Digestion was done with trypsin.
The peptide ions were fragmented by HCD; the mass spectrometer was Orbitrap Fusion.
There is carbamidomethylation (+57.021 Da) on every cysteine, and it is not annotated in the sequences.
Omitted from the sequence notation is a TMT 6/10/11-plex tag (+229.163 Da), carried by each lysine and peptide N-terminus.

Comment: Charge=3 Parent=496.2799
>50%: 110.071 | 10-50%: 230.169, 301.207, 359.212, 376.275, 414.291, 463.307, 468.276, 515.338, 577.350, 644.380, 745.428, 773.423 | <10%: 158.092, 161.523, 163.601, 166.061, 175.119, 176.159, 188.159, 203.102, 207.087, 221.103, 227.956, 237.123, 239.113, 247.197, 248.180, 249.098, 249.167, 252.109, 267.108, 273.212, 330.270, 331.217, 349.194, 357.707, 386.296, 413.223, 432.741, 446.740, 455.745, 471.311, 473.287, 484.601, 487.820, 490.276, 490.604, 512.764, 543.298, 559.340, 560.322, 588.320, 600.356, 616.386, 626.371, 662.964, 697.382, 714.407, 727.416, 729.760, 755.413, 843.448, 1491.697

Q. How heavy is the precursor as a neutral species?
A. Applying (m/z − 1.00728) × 3 yields 1485.818 Da.

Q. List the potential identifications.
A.
  AITEEHNSK [confident]

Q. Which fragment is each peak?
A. 376.275 y_1, 463.307 y_2, 577.350 y_3, 714.407 y_4, 357.707 y_4^2, 843.448 y_5, 301.207 b_1, 414.291 b_2, 515.338 b_3, 644.380 b_4, 773.423 b_5, 455.745 b_6^2, 512.764 b_7^2, 559.340 y_3-H2O, 560.322 y_3-NH3, 697.382 y_4-NH3, 349.194 y_4-NH3^2, 413.223 y_5-H2O^2, 626.371 b_4-H2O, 755.413 b_5-H2O, 446.740 b_6-H2O^2, 273.212 a_1, 386.296 a_2, 616.386 a_4, 745.428 a_5, 490.276 precursor-H2O^3, 490.604 precursor-NH3^3, 239.113 int. EH-CO, 249.098 int. EH-H2O, 252.109 int. HN, 267.108 int. EH, 110.071 immonium H, 230.169 tag ion

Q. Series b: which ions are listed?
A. b1, b2, b3, b4, b5, b6 and b7.

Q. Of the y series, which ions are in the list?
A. y1, y2, y3, y4 and y5.

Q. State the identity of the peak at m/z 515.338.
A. The ion observed at m/z 515.338 is b_3. It represents the first 3 residues (AIT), charge 1+.